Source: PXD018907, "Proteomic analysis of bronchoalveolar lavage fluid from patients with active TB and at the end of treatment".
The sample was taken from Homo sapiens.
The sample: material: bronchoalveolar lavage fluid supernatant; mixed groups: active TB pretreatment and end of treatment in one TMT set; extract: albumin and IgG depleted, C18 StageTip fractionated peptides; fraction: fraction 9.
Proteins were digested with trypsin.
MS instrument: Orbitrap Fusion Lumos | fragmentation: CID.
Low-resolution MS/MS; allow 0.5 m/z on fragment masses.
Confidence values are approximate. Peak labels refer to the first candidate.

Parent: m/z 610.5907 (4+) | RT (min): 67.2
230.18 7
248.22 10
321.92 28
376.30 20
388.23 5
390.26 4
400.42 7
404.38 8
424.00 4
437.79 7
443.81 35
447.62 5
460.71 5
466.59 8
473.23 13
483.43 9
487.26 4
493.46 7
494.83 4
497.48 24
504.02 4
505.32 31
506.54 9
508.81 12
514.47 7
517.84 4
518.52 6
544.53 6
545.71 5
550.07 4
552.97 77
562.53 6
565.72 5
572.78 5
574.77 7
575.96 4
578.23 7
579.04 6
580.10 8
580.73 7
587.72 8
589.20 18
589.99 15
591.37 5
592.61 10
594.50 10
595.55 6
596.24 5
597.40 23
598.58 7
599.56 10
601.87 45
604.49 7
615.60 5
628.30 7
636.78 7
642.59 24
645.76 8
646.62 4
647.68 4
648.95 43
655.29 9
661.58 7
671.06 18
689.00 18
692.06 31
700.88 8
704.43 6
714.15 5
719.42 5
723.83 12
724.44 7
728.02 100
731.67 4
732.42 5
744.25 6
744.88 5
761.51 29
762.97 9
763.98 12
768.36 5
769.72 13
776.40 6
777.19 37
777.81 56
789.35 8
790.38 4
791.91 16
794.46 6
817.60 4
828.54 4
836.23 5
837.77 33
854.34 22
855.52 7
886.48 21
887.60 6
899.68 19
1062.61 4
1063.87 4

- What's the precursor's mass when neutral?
  Multiplying (m/z − 1.00728) by 4 gives a neutral mass of 2438.334 Da.

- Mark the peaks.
  - 376.30: y1
- 505.32: y2
- 642.59: y3
- 321.92: y3++
- 789.35: y4
- 886.48: y5
- 443.81: y5++
- 723.83: y10++
- 599.56: y12+++
- 404.38: b3++
- 497.48: b4++
- 671.06: b7++
- 728.02: b8++
- 777.81: b9++
- 899.68: b11++
- 689.00: b13+++
- 790.38: y4 isotope
- 887.60: y5 isotope

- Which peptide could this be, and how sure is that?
  * (tmt)-K(tmt)GYWPSYNVPFHEK(tmt) - near certain

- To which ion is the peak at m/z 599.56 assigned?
  mz=599.56; ion=y12+++; description=the last 12 residues (YWPSYNVPFHEK), charge 3+

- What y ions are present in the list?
  y1, y2, y3, y4, y5, y10 and y12.

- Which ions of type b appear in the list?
  b3, b4, b7, b8, b9, b11 and b13.

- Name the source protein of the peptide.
  Phospholipase B-like 1 (PLBD1, Q6P4A8), residues 395 to 408.